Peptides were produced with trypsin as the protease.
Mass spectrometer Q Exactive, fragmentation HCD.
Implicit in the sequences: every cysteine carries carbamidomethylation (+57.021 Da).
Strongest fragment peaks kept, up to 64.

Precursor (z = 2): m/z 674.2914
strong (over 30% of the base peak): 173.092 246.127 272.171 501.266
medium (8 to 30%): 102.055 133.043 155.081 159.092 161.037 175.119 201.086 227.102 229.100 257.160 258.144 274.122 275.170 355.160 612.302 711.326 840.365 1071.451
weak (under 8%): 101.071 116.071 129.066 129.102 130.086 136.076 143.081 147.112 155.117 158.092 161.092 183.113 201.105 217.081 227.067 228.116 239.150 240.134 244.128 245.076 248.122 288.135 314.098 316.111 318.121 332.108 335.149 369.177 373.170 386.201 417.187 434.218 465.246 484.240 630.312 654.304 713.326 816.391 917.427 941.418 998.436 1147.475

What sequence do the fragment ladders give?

Precursor m/z 674.2914 at 2+ works out to 1346.568 Da neutral mass.

y ions read from the C-terminal end; the starting point is water plus a proton (19.018):
y1 147.112: +128.094 = K
y2 275.170: +128.058 = Q
y4 501.266: +226.096 = a gap that could be E + P
y5 630.312: +129.046 = E
y6 816.391: +186.079 = W
y7 917.427: +101.036 = T
y9 1147.475: +230.048 = tentatively D + D
Last y ion to whole peptide (MH+): 200.10 = a gap that could be L/I + S, or T + V

The b ions, taken from the N-terminus, build up from a proton (1.007):
b2 201.086: +200.079 = a gap that could be A + E
b3 316.111: +115.025 = D

Between the cleavages of b 316.111 and y 917.427, by the precursor mass: 115.04 = D

Partial sequence: <200.079>DDTWE<226.096>QK.

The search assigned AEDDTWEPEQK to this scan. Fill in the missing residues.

The gap of 200.079 is AE, calculated 200.080.
The gap of 226.096 is PE, calculated 226.095.
The whole peptide comes to 1346.563 Da, against 1346.568 measured.

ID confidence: 0.99
Fragment annotation: 101.071: imm(Q), 102.055: imm(E), 129.102: y1-H2O, 130.086: y1-NH3, 147.112: y1, 159.092: imm(W), 173.092: a2, 201.086: b2, 257.160: y2-H2O, 258.144: y2-NH3, 275.170: y2, 314.098: internal DDT-H2O, 316.111: b3, 332.108: internal DDT, 355.160: internal PEQ, 386.201: y3-H2O, 484.240: y4-NH3, 501.266: y4, 612.302: y5-H2O, 630.312: y5, 816.391: y6, 917.427: y7, 1147.475: y9